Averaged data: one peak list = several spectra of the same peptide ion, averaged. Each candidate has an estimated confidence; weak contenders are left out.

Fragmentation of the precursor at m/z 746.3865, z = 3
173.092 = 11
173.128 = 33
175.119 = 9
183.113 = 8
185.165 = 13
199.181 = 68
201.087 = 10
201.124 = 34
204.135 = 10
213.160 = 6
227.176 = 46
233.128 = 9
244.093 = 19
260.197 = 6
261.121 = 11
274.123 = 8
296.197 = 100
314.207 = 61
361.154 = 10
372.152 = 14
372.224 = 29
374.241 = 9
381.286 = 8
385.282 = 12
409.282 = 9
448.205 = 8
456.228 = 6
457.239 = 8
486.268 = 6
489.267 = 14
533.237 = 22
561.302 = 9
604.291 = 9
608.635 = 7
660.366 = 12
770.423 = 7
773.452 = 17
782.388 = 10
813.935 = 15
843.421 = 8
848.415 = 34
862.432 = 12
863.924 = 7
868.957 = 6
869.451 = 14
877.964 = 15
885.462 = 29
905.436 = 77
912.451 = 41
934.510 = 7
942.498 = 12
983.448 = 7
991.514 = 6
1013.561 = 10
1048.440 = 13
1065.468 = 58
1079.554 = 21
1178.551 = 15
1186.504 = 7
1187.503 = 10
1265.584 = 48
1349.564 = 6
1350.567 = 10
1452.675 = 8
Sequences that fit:
1. LSLVPYGN[Deamidated]EAIHVDELNPAGK 90%
Elemental formula: C100H157N25O33
Bond coverage: 8 of 20
Matched peaks: {"b3-H2O": 296.197, "b3": 314.207, "b2": 201.124, "a2": 173.128, "y4": 372.224, "y10": 1079.554, "y9": 942.498, "y2": 204.135, "b2-H2O": 183.113, "y8": 843.421, "y5": 486.268}

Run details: The sample comes from Escherichia coli. Precursors were fragmented using HCD.